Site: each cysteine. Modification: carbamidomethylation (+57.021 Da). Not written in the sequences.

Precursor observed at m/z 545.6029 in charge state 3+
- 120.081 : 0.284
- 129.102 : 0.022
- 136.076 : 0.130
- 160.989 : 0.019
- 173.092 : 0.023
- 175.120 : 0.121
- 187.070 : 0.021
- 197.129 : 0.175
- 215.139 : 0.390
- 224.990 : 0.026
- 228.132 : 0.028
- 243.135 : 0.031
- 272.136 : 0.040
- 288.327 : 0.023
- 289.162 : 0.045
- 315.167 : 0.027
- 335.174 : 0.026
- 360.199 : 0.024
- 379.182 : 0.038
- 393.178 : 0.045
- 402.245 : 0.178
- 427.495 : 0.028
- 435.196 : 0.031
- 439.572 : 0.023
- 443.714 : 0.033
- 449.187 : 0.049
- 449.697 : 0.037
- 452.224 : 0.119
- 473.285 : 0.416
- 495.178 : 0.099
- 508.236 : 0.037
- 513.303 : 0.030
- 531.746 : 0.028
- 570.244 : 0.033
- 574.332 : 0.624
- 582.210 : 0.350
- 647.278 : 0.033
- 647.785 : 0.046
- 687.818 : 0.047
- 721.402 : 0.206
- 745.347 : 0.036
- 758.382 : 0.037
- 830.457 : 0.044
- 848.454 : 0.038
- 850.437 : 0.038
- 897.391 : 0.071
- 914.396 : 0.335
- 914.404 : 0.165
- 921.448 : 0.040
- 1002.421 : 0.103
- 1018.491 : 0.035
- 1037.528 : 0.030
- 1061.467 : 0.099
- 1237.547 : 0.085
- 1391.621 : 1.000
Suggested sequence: KGEHFGEEFTAINR, 0.99
Precursor mass error: +1.2 ppm; Share of listed intensity explained: 42%; Species: Trichoplusia ni; Neutral mass: 1633.787 Da
Peaks accounted for: y5 at 574.332, y4 at 473.285, immonium F at 120.081, y6 at 721.402, y3 at 402.245, b8 at 914.404, y1 at 175.120, b4 at 452.224, b9 at 1061.467, b8-NH3(2+) at 449.187, y2 at 289.162, b7(2+) at 393.178, y2-NH3 at 272.136, y7 at 850.437, y13-NH3(2+) at 745.347, y9-H2O at 1018.491, b4-NH3 at 435.196, b3 at 315.167, int. TA at 173.092, int. GE at 187.070

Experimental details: Organisms in this study: Spodoptera frugiperda and Trichoplusia ni. The sample: strain: High Five; material: cells; extract: tryptic peptides, high pH reversed-phase prefractionated; method: MaxQuant Andromeda peak list, HCD FTMS. The digest was prepared with trypsin. The software merged each recognised isotope cluster into one peak at charge 1.